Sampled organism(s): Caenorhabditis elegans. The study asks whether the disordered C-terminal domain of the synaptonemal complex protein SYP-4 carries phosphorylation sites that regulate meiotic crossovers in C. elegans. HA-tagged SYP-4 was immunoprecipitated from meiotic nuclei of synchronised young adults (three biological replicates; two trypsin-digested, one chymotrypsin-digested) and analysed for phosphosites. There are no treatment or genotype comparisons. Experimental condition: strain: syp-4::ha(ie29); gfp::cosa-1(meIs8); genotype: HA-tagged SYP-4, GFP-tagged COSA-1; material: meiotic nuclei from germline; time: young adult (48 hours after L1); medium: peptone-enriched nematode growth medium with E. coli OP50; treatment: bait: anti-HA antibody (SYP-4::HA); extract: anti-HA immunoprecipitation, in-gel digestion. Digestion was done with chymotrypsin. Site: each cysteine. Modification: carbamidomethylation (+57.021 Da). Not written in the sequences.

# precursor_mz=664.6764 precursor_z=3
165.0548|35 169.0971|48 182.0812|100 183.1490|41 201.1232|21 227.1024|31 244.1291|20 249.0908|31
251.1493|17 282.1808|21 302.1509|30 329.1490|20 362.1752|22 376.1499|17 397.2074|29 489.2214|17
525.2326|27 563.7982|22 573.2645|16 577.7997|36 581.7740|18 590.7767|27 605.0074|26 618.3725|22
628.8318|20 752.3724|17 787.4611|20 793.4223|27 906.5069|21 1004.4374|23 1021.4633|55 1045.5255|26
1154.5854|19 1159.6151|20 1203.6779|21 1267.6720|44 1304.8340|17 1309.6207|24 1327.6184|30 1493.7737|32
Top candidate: TM(ox)ILKGELDHLPEVAFY
ID confidence: 0.90
Mods: oxidation on M2
Monoisotopic mass: 1991.0074 Da
Explained intensity: 32%
Backbone bonds with an ion: 7 of 16
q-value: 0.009
Source protein: ATP synthase subunit beta, mitochondrial (atp-2, P46561)
Location: 501-517
Organism: Caenorhabditis elegans
Annotation:
182.08 y1+
249.09 b2+
329.15 y2+
362.18 b3+
397.21 internal PEVA
577.80 b10++
1154.59 b10+
1203.68 b11-CH4SO+
1267.67 b11+
1493.77 b13+